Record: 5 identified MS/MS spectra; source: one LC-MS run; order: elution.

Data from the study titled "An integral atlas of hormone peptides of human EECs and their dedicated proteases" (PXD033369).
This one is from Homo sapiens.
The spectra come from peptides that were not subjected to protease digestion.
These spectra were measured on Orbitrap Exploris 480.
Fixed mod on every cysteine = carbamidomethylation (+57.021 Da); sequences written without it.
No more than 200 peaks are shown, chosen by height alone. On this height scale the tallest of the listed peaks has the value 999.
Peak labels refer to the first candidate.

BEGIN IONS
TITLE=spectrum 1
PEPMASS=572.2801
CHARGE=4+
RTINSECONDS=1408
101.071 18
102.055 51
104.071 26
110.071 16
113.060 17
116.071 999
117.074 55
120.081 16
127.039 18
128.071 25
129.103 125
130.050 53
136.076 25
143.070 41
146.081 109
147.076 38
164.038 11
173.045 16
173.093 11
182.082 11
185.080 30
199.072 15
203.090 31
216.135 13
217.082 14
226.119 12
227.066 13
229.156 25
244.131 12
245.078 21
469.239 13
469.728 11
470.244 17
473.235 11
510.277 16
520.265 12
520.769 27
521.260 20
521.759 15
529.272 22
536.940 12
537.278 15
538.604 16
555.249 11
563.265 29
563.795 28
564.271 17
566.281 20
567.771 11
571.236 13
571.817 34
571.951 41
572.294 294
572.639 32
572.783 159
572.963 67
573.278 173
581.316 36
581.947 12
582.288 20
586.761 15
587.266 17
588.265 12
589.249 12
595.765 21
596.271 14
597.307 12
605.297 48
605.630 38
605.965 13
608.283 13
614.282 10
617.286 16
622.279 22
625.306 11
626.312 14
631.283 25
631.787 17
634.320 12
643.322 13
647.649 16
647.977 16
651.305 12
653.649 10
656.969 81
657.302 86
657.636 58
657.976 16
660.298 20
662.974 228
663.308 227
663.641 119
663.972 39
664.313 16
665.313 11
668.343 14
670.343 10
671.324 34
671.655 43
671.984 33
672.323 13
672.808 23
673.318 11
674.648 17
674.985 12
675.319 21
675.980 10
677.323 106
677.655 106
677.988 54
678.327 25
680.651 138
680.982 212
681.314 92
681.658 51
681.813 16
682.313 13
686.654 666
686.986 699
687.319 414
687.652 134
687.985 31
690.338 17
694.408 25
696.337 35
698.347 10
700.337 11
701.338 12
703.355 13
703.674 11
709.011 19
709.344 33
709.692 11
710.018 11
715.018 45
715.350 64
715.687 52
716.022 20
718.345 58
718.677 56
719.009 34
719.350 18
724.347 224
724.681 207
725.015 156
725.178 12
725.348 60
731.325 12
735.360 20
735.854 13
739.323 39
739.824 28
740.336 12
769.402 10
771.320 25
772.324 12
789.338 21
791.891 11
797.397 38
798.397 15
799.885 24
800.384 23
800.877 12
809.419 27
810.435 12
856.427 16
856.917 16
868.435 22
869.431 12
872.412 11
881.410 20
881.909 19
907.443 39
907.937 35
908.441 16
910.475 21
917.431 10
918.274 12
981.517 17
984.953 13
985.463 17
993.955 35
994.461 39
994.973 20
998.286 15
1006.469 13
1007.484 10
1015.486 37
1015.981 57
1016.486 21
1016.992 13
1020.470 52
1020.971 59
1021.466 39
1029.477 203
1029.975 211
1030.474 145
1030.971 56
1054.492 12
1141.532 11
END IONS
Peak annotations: 116.07: y1 | 229.16: y2 | 245.08: b2 | 589.25: b5 | 917.43: b8 | 595.77: b11²⁺ | 631.28: b12²⁺ | 739.32: b14²⁺ | 881.41: b17²⁺ | 993.96: b19²⁺ | 662.97: b19³⁺ | 1029.48: b20²⁺ | 686.65: b20³⁺ | 724.35: b21³⁺ | 227.07: b2-H2O | 771.32: b7-H2O | 586.76: b11-H2O²⁺ | 622.28: b12-H2O²⁺ | 672.81: b13-H2O²⁺ | 984.95: b19-H2O²⁺ | 1020.47: b20-H2O²⁺ | 102.06: a1 | 217.08: a2 | 567.77: precursor-H2O⁴⁺ | 173.09: AT internal | 216.14: SK internal | 226.12: PQ internal | 101.07: imm Q | 117.07: y1 M+1 | 587.27: b11-H2O²⁺ M+1 | 596.27: b11²⁺ M+1 | 631.79: b12²⁺ M+1 | 663.31: b19³⁺ M+1 | 663.64: b19³⁺ M+2 | 663.97: b19³⁺ M+3 | 686.99: b20³⁺ M+1 | 687.32: b20³⁺ M+2 | 687.65: b20³⁺ M+3 | 724.68: b21³⁺ M+1 | 725.02: b21³⁺ M+2 | 725.35: b21³⁺ M+3 | 739.82: b14²⁺ M+1 | 772.32: b7-H2O M+1 | 881.91: b17²⁺ M+1 | 985.46: b19-H2O²⁺ M+1 | 994.46: b19²⁺ M+1 | 1020.97: b20-H2O²⁺ M+1 | 1021.47: b20-H2O²⁺ M+2 | 1029.98: b20²⁺ M+1 | 1030.47: b20²⁺ M+2 | 1030.97: b20²⁺ M+3
Assignment: EDSKEAEKSGEATDGARPQALP
Confidence in the match: 0.90
Explained intensity: 54%
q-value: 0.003

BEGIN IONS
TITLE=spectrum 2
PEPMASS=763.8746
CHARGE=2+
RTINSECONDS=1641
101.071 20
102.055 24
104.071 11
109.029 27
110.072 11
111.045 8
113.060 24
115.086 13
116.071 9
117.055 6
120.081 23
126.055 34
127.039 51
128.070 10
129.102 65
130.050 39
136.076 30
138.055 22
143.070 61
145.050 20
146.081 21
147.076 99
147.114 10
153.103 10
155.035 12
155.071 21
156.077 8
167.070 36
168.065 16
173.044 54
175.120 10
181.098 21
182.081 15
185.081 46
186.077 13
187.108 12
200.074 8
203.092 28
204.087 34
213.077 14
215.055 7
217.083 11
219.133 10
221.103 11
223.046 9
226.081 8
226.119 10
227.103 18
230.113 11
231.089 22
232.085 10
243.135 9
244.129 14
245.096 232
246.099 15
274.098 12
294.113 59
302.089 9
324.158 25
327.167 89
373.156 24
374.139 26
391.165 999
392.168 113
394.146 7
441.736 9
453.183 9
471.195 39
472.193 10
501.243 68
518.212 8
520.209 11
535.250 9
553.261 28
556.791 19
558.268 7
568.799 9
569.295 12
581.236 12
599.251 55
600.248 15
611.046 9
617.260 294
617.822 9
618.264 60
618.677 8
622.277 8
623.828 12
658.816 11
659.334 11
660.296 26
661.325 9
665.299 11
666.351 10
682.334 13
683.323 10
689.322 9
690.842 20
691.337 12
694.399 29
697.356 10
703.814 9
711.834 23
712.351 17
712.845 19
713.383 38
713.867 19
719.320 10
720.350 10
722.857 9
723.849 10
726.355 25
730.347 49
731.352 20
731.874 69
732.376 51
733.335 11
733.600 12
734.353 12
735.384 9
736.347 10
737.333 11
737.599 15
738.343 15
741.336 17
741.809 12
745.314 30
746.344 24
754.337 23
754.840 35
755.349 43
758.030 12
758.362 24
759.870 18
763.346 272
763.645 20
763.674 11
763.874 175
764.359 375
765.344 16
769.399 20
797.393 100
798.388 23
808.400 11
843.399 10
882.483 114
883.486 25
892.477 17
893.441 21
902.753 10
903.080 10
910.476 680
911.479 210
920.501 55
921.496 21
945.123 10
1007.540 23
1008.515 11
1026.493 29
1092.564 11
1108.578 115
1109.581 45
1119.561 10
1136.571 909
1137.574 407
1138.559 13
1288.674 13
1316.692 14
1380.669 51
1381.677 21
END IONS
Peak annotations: 147.08: y1 | 294.11: y2 | 391.17: y3 | 520.21: y4 | 617.26: y5 | 730.35: y6 | 1026.49: y9 | 217.08: b2 | 501.24: b5 | 726.36: b7 | 797.39: b8 | 910.48: b9 | 1007.54: b10 | 1136.57: b11 | 1380.67: b13 | 690.84: b13²⁺ | 130.05: y1-NH3 | 230.11: y2-CH4SO | 327.17: y3-CH4SO | 373.16: y3-H2O | 374.14: y3-NH3 | 553.26: y5-CH4SO | 599.25: y5-H2O | 666.35: y6-CH4SO | 893.44: b9-NH3 | 769.40: a8 | 882.48: a9 | 1108.58: a11 | 731.87: precursor-CH4SO²⁺ | 755.35: precursor-NH3²⁺ | 763.87: precursor²⁺ | 226.12: PQ internal | 227.10: PE internal | 245.10: PM[+15.9949] internal | 324.16: PEP internal | 471.20: PEPM[+15.9949] internal | 101.07: imm Q | 102.06: imm E | 246.10: PM[+15.9949] internal M+1 | 392.17: y3 M+1 | 618.26: y5 M+1 | 731.35: y6 M+1 | 732.38: precursor-CH4SO²⁺ M+1 | 883.49: a9 M+1 | 911.48: b9 M+1 | 1109.58: a11 M+1 | 1137.57: b11 M+1 | 1381.68: b13 M+1
Assignment: TDGARPQALPEPM[+15.9949]Q
Confidence in the match: 0.99
Explained intensity: 68%
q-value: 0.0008

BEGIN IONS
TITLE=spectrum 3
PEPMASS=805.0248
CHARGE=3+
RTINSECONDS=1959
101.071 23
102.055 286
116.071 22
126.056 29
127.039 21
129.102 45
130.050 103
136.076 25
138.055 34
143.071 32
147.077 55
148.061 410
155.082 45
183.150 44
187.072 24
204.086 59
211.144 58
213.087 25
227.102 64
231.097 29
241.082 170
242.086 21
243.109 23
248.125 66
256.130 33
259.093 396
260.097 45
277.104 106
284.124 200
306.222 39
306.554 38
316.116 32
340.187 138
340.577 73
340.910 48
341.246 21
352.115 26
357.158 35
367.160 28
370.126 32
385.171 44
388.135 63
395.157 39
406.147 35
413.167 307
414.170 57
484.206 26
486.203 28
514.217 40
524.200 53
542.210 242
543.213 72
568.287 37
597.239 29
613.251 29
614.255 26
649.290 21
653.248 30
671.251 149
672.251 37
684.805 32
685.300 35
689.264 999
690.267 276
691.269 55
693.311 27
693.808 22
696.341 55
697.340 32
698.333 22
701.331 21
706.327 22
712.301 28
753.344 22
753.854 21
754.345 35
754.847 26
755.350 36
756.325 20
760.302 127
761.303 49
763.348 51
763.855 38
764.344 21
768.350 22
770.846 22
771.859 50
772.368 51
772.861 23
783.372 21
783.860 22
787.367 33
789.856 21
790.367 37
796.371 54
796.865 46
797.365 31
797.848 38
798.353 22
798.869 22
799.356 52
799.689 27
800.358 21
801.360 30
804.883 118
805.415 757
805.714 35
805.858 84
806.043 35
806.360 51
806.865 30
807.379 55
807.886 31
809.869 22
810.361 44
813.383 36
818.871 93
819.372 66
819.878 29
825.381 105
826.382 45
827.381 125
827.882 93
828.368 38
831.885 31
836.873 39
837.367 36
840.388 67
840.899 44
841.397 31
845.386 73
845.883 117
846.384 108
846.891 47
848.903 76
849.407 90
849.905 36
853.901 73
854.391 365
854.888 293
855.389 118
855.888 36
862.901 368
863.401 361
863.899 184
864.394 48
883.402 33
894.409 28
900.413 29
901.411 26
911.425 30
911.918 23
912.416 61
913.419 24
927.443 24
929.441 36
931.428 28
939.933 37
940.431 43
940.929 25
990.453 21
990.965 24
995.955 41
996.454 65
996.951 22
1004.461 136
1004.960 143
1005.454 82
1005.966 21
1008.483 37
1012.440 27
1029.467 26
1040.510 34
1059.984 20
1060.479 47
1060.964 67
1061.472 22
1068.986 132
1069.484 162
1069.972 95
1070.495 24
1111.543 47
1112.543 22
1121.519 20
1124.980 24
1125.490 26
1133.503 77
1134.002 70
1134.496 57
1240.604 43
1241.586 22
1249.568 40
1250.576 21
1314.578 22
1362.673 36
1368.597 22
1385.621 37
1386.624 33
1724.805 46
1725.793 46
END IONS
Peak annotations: 148.06: y1 | 277.10: y2 | 406.15: y3 | 689.26: y6 | 760.30: y7 | 211.14: b2 | 340.19: b3 | 568.29: b5 | 696.34: b6 | 825.38: b7 | 912.42: b8 | 1040.51: b9 | 1111.54: b10 | 706.33: b13²⁺ | 763.35: b14²⁺ | 827.38: b15²⁺ | 1724.81: b16 | 862.90: b16²⁺ | 911.43: b17²⁺ | 939.93: b18²⁺ | 1004.46: b19²⁺ | 1068.99: b20²⁺ | 1133.50: b21²⁺ | 130.05: y1-H2O | 259.09: y2-H2O | 388.14: y3-H2O | 671.25: y6-H2O | 807.38: b7-H2O | 894.41: b8-H2O | 754.35: b14-H2O²⁺ | 818.87: b15-NH3²⁺ | 853.90: b16-H2O²⁺ | 854.39: b16-NH3²⁺ | 931.43: b18-NH3²⁺ | 995.96: b19-NH3²⁺ | 1059.98: b20-H2O²⁺ | 1124.98: b21-NH3²⁺ | 183.15: a2 | 155.08: PG internal | 187.07: EG internal | 227.10: PE internal | 243.11: NQ internal | 284.12: PGE internal | 316.12: GEE internal | 357.16: PMQ internal | 413.17: PGEE internal | 486.20: EPMQ internal | 542.21: PGEEE internal | 701.33: PMQESK internal | 712.30: PEPMQE internal | 101.07: imm Q | 102.06: imm E | 260.10: y2-H2O M+1 | 414.17: PGEE internal M+1 | 543.21: PGEEE internal M+1 | 672.25: y6-H2O M+1 | 690.27: y6 M+1 | 691.27: y6 M+2 | 697.34: b6 M+1 | 754.85: b14-H2O²⁺ M+1 | 755.35: b14-H2O²⁺ M+2 | 761.30: y7 M+1 | 763.86: b14²⁺ M+1 | 819.37: b15-NH3²⁺ M+1 | 819.88: b15-NH3²⁺ M+2 | 826.38: b7 M+1 | 827.88: b15²⁺ M+1 | 854.89: b16-NH3²⁺ M+1 | 855.39: b16-NH3²⁺ M+2 | 855.89: b16-NH3²⁺ M+3 | 863.40: b16²⁺ M+1 | 863.90: b16²⁺ M+2 | 864.39: b16²⁺ M+3 | 913.42: b8 M+1 | 940.43: b18²⁺ M+1 | 940.93: b18²⁺ M+2 | 996.45: b19-NH3²⁺ M+1 | 996.95: b19-NH3²⁺ M+2 | 1004.96: b19²⁺ M+1 | 1005.45: b19²⁺ M+2 | 1060.48: b20-H2O²⁺ M+1 | 1069.48: b20²⁺ M+1 | 1112.54: b10 M+1 | 1125.49: b21-NH3²⁺ M+1 | 1134.00: b21²⁺ M+1 | 1134.50: b21²⁺ M+2
Assignment: LPEPMQESKAEGNNQAPGEEEE
Confidence in the match: 0.98
Explained intensity: 63%
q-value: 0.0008

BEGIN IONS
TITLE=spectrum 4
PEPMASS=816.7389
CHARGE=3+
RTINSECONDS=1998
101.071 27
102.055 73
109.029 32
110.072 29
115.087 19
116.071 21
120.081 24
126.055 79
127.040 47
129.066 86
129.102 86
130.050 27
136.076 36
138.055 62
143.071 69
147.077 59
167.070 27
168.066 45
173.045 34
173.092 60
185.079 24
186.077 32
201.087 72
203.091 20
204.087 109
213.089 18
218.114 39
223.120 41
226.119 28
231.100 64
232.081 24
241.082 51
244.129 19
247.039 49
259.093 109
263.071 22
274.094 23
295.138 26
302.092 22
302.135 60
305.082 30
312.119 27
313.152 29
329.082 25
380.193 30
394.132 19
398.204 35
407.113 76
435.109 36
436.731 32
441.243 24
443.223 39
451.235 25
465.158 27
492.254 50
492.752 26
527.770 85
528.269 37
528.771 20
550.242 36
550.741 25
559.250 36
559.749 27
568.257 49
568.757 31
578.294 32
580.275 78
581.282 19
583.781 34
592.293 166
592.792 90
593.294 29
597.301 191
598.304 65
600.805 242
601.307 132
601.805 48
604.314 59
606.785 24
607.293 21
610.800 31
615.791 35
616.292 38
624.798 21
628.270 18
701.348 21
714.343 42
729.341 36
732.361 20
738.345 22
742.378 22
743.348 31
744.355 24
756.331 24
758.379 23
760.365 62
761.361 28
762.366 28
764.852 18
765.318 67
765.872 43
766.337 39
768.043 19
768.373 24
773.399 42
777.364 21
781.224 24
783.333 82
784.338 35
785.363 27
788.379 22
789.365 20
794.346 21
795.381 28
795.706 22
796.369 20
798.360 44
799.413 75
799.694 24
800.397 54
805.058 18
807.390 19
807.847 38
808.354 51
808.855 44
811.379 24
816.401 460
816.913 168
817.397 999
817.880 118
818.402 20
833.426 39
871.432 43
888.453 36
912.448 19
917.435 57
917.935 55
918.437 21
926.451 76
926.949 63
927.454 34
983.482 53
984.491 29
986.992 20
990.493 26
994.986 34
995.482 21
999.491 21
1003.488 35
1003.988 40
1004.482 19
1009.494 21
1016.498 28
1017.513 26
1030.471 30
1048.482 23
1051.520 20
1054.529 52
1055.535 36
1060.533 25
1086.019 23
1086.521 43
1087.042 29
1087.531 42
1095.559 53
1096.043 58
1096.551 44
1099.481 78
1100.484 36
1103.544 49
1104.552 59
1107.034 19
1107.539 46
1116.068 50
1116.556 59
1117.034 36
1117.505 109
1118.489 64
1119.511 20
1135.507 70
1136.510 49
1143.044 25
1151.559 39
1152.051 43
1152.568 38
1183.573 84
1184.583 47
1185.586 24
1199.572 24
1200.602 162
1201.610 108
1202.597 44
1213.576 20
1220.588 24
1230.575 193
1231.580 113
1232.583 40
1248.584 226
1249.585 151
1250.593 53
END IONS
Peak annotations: 147.08: y1 | 218.11: y2 | 443.22: y4 | 597.30: y6 | 760.37: y7 | 888.45: y8 | 1103.54: y10 | 1200.60: y11 | 600.81: y11²⁺ | 833.43: y16²⁺ | 1095.56: y21²⁺ | 259.09: b2 | 783.33: b7 | 1048.48: b10 | 1135.51: b11 | 568.26: b11²⁺ | 1248.58: b12 | 624.80: b12²⁺ | 926.45: b17²⁺ | 1003.49: b19²⁺ | 1151.56: b22²⁺ | 129.07: y1-H2O | 580.28: y6-NH3 | 871.43: y8-NH3 | 999.49: y9-NH3 | 1086.52: y10-NH3 | 1183.57: y11-NH3 | 592.29: y11-NH3²⁺ | 1051.52: y20-NH3²⁺ | 1087.04: y21-NH3²⁺ | 241.08: b2-H2O | 312.12: b3-H2O | 765.32: b7-H2O | 1030.47: b10-H2O | 1117.51: b11-H2O | 1118.49: b11-NH3 | 559.25: b11-H2O²⁺ | 1230.58: b12-H2O | 615.79: b12-H2O²⁺ | 616.29: b12-NH3²⁺ | 917.44: b17-H2O²⁺ | 994.99: b19-NH3²⁺ | 1107.03: b21-H2O²⁺ | 1107.54: b21-NH3²⁺ | 1143.04: b22-NH3²⁺ | 102.06: a1 | 231.10: a2 | 302.14: a3 | 1220.59: a12 | 173.09: AT internal | 201.09: EA internal | 226.12: PQ internal | 313.15: PSQ internal | 380.19: PGPQ internal | 441.24: PSQK internal | 451.24: PGPQA internal | 604.31: PSQKY internal | 101.07: imm Q | 110.07: imm H | 136.08: imm Y | 559.75: b11-H2O²⁺ M+1 | 568.76: b11²⁺ M+1 | 581.28: y6-NH3 M+1 | 592.79: y11-NH3²⁺ M+1 | 593.29: y11-NH3²⁺ M+2 | 598.30: y6 M+1 | 601.31: y11²⁺ M+1 | 601.81: y11²⁺ M+2 | 784.34: b7 M+1 | 917.94: b17-H2O²⁺ M+1 | 918.44: b17-H2O²⁺ M+2 | 926.95: b17²⁺ M+1 | 927.45: b17²⁺ M+2 | 995.48: b19-NH3²⁺ M+1 | 1003.99: b19²⁺ M+1 | 1004.48: b19²⁺ M+2 | 1087.53: y10-NH3 M+1 | 1104.55: y10 M+1 | 1136.51: b11 M+1 | 1152.05: b22²⁺ M+1 | 1184.58: y11-NH3 M+1 | 1185.59: y11-NH3 M+2 | 1201.61: y11 M+1 | 1231.58: b12-H2O M+1 | 1232.58: b12-H2O M+2 | 1249.59: b12 M+1 | 1250.59: b12 M+2
Assignment: EEATNTHPPASLPSQKYPGPQAE-[-0.9840]
Confidence in the match: 0.99
Explained intensity: 49%
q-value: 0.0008

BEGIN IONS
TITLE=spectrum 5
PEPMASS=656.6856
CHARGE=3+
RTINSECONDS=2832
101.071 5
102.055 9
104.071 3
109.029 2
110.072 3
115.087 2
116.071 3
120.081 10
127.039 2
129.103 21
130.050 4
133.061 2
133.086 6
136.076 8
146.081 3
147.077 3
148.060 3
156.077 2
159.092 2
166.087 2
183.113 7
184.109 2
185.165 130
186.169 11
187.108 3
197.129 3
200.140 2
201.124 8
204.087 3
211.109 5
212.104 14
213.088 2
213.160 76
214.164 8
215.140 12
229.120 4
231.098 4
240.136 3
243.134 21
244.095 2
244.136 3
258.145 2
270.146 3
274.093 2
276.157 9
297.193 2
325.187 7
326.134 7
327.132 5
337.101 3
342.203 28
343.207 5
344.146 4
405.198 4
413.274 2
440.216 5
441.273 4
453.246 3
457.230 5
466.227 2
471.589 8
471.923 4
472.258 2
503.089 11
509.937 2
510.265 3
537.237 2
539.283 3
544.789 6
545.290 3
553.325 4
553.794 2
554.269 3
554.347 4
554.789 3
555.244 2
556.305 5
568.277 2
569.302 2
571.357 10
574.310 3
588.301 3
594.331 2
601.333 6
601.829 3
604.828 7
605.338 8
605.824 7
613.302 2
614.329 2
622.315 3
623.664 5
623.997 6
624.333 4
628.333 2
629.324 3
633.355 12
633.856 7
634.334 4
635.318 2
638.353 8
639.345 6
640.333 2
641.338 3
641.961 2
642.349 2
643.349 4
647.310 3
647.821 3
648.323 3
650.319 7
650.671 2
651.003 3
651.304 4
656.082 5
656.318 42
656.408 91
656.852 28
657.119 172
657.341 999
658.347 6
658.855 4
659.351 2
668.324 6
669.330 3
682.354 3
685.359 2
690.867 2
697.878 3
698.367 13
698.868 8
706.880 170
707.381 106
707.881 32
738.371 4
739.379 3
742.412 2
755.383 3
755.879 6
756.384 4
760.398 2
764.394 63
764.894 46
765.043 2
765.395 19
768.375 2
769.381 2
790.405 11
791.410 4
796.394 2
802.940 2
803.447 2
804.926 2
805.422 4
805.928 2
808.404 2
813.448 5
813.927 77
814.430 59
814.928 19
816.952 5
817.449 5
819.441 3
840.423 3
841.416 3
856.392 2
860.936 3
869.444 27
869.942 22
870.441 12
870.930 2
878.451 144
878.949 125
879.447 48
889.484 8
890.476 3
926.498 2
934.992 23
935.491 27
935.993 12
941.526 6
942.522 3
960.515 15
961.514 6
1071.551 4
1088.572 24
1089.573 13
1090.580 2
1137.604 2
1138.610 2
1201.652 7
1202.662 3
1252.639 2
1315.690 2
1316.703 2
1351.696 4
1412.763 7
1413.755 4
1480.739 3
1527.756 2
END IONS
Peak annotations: 148.06: y1 | 276.16: y2 | 405.20: y3 | 790.41: y6 | 889.48: y7 | 960.52: y8 | 1088.57: y9 | 544.79: y9²⁺ | 1201.65: y10 | 601.33: y10²⁺ | 1315.69: y11 | 1412.76: y12 | 706.88: y12²⁺ | 764.39: y13²⁺ | 813.93: y14²⁺ | 878.45: y15²⁺ | 934.99: y16²⁺ | 623.66: y16³⁺ | 213.16: b2 | 342.20: b3 | 441.27: b4 | 556.31: b5 | 130.05: y1-H2O | 258.15: y2-H2O | 1071.55: y9-NH3 | 697.88: y12-H2O²⁺ | 698.37: y12-NH3²⁺ | 755.38: y13-H2O²⁺ | 755.88: y13-NH3²⁺ | 804.93: y14-H2O²⁺ | 805.42: y14-NH3²⁺ | 869.44: y15-H2O²⁺ | 185.17: a2 | 413.27: a4 | 651.00: precursor-NH3³⁺ | 184.11: PN-CO internal | 201.12: EV-CO internal | 211.11: EV-H2O internal | 212.10: PN internal | 213.09: DP internal | 215.14: LE-CO internal | 229.12: EV internal | 243.13: LE internal | 325.19: PNI internal | 326.13: EVD-H2O internal | 327.13: DPN internal | 344.15: EVD internal | 440.22: DPNI internal | 453.25: PNIQ internal | 457.23: LEVD internal | 101.07: imm Q | 102.06: imm E | 186.17: a2 M+1 | 214.16: b2 M+1 | 244.14: LE internal M+1 | 343.21: b3 M+1 | 545.29: y9²⁺ M+1 | 601.83: y10²⁺ M+1 | 624.00: y16³⁺ M+1 | 624.33: y16³⁺ M+2 | 698.87: y12-NH3²⁺ M+1 | 707.38: y12²⁺ M+1 | 707.88: y12²⁺ M+2 | 756.38: y13-NH3²⁺ M+1 | 764.89: y13²⁺ M+1 | 765.40: y13²⁺ M+2 | 791.41: y6 M+1 | 805.93: y14-NH3²⁺ M+1 | 814.43: y14²⁺ M+1 | 814.93: y14²⁺ M+2 | 869.94: y15-H2O²⁺ M+1 | 870.44: y15-H2O²⁺ M+2 | 878.95: y15²⁺ M+1 | 879.45: y15²⁺ M+2 | 935.49: y16²⁺ M+1 | 935.99: y16²⁺ M+2 | 961.51: y8 M+1 | 1089.57: y9 M+1 | 1090.58: y9 M+2 | 1202.66: y10 M+1 | 1316.70: y11 M+1 | 1413.76: y12 M+1
Assignment: VLEVDPNIQAVRTQEKE
Confidence in the match: 0.99
Explained intensity: 48%
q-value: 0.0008